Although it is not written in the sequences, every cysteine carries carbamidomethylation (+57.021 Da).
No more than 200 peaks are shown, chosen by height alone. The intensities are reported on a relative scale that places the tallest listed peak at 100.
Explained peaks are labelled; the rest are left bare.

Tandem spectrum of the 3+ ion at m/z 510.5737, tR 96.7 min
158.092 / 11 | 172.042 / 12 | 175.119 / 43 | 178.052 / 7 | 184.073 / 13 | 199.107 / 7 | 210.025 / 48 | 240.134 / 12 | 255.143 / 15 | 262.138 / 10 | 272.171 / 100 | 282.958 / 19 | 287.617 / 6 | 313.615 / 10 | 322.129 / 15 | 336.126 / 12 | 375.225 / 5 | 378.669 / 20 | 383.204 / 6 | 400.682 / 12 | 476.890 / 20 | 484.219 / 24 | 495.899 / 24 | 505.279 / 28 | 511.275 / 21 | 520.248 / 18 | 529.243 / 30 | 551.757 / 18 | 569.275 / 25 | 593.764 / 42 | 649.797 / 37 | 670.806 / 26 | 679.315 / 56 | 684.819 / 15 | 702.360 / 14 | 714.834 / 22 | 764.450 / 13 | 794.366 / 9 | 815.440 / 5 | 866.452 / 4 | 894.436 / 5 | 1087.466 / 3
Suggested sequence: unassigned

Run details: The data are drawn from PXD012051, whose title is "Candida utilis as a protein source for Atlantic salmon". Sample from Salmo salar. Recorded for this sample: material: blood plasma. Peptides were generated by digestion with trypsin. Note that the instrument was Q Exactive.